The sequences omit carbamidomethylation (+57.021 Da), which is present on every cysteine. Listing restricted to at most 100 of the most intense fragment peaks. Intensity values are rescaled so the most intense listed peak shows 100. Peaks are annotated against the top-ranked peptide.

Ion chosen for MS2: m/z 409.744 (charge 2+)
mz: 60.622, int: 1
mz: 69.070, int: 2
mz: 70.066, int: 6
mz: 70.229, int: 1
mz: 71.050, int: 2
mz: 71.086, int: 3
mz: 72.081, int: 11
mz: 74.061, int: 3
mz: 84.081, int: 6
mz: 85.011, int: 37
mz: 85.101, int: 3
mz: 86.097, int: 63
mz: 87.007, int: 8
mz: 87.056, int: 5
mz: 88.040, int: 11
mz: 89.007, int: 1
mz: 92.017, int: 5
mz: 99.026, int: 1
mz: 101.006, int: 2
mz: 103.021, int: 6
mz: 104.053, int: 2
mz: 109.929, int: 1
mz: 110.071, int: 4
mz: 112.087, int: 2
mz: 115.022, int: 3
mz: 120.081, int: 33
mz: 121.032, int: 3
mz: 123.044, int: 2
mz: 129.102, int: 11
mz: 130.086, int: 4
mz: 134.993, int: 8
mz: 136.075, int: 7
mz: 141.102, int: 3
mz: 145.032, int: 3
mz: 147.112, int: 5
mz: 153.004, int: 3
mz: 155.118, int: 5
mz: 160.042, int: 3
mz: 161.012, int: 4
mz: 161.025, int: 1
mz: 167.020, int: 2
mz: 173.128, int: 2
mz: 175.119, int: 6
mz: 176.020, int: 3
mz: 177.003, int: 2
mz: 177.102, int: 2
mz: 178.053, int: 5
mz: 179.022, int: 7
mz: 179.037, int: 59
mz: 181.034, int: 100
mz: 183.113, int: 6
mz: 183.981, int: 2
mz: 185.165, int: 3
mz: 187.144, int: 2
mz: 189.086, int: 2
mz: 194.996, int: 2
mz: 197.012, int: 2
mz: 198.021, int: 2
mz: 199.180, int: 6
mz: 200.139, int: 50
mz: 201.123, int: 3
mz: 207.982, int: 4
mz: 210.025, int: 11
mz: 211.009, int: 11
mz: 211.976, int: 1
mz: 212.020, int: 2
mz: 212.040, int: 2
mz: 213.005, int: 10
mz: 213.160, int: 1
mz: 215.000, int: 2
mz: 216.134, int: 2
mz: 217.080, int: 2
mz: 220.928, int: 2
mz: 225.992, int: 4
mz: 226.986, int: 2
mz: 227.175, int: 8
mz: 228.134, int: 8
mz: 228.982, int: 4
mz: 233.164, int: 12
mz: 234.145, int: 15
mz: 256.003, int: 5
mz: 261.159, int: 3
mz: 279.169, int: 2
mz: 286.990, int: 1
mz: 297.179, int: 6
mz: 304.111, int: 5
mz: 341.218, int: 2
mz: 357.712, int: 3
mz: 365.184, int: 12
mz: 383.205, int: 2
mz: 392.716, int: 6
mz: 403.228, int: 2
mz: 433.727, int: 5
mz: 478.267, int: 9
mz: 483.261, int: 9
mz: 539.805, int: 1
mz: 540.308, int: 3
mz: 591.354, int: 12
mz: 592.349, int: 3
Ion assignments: 147.112 = y1 +K, 234.145 = y2 +S, 365.184 = y3 +M, 478.267 = y4 +L, 591.354 = y5 +L, 228.134 = b2 +NI, 341.218 = b3 +L, 129.102 = y1-18, 130.086 = y1-17, 216.134 = y2-18, 87.056 = a1, 200.139 = a2, 84.081 = K-17 immonium, 86.097 = L/I immonium, 104.053 = M immonium
Potential peptides: {"NILLMSK": "confident, 99%"}
Calculated monoisotopic mass: 817.4732 Da

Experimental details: The sample analysed here came from Arabidopsis thaliana. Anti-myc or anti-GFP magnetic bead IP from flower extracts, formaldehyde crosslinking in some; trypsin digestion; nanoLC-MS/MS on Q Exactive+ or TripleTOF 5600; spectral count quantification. The protein sample was treated with trypsin for digestion.